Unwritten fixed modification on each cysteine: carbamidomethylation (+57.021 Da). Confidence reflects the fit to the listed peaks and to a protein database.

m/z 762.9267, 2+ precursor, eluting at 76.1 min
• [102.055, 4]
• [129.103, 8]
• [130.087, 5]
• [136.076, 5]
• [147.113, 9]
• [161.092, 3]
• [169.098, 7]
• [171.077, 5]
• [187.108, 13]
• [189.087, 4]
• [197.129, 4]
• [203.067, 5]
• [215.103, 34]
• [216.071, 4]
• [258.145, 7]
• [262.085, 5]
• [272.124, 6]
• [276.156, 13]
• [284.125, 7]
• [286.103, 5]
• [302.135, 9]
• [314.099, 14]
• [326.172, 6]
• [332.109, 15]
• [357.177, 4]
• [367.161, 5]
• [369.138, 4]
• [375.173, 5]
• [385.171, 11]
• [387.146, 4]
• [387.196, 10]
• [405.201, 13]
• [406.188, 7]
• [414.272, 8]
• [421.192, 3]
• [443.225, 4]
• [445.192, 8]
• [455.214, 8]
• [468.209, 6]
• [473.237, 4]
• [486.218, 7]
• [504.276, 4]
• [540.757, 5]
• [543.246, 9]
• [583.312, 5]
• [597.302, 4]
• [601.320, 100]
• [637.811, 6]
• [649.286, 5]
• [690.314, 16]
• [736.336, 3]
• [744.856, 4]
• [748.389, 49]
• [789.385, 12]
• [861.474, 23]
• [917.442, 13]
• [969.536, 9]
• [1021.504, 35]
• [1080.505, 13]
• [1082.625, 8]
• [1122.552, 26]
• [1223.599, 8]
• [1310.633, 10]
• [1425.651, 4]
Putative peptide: AGSNILGNSPSLPVAK
Probability correct: 90%
Other candidates: none in contention
Chemical formula: C66H113N19O22
Monoisotopic mass: 1523.8308 Da
Error: +5.3 ppm
Protein's organism: Mus musculus
Observed mass: 1523.839 Da
Explained peaks: 129.10 y1-H2O; 130.09 y1-NH3; 147.11 y1; 414.27 y4; 443.23 b5; 969.54 y10; 1082.63 y11
Probable second peptide in the scan: VDSTTCLFPVEEK [z=2] - 215.10 b2; 276.16 y2; 302.14 b3; 405.20 y3; 601.32 y5; 748.39 y6; 861.47 y7; 1021.50 y8; 1122.55 y9; 1223.60 y10; 1310.63 y11; 1425.65 y12

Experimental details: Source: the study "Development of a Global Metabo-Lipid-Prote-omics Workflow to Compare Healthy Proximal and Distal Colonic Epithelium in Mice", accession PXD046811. The sample was obtained from Mus musculus. The proteins had been digested by trypsin. Spectra were recorded on Q Exactive HF-X using HCD fragmentation.